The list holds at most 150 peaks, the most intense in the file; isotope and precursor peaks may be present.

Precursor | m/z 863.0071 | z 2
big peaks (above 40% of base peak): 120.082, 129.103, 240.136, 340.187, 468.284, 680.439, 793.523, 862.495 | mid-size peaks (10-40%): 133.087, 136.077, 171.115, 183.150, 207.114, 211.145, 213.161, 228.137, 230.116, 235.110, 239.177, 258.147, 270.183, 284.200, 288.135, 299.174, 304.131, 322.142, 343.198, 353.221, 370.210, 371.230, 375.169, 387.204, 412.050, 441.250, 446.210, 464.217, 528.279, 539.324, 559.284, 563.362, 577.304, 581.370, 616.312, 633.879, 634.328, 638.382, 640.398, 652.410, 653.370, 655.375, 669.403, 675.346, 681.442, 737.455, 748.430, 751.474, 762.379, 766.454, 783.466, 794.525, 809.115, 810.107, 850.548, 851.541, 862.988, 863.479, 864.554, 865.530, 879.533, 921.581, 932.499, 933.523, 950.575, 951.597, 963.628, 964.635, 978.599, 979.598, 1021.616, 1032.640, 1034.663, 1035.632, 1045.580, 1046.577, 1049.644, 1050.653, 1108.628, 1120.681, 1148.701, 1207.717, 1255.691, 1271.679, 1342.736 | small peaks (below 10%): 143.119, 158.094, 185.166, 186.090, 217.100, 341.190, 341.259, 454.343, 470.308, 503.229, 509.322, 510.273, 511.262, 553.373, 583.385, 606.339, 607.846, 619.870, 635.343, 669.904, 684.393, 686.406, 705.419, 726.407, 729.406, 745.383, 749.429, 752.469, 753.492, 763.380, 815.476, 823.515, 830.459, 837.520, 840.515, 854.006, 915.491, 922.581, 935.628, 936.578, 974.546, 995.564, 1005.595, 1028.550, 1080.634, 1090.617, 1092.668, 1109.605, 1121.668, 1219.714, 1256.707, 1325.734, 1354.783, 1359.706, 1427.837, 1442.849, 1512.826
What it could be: none found
Precursor neutral mass: 1724.000 Da

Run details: The sample was taken from Homo sapiens. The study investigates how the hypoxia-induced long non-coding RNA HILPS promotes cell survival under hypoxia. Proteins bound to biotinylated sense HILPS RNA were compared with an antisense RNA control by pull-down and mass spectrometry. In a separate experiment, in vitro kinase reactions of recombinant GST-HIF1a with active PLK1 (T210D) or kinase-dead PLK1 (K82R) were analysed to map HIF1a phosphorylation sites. Recorded for this sample: material: RNA pull-down eluate; treatment: bait: biotinylated sense HILPS RNA. Proteins were subjected to digestion with trypsin. The instrument was Q Exactive, and the fragmentation method was HCD.